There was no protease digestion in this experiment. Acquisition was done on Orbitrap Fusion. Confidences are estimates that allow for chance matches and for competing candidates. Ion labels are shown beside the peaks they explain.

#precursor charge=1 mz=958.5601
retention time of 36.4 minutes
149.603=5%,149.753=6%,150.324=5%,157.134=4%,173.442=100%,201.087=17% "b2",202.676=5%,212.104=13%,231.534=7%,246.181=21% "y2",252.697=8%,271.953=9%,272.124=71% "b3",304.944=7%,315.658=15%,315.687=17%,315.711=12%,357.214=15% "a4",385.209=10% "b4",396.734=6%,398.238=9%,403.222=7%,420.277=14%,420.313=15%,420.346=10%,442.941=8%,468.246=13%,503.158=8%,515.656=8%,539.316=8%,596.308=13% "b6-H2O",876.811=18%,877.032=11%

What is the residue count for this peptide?
Peptide length = 9 residues.

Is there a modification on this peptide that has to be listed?
Nope.

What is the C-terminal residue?
V (valine).

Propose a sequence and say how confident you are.
- AEAIQTVKV, 95%

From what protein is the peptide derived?
Zinc finger and BTB domain-containing protein 11 (ZBTB11, O95625), residues 1036 to 1044.

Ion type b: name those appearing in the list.
b2, b3 and b4.

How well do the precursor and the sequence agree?
m/z calculated: 958.5568. Resulting error: +3.5 ppm.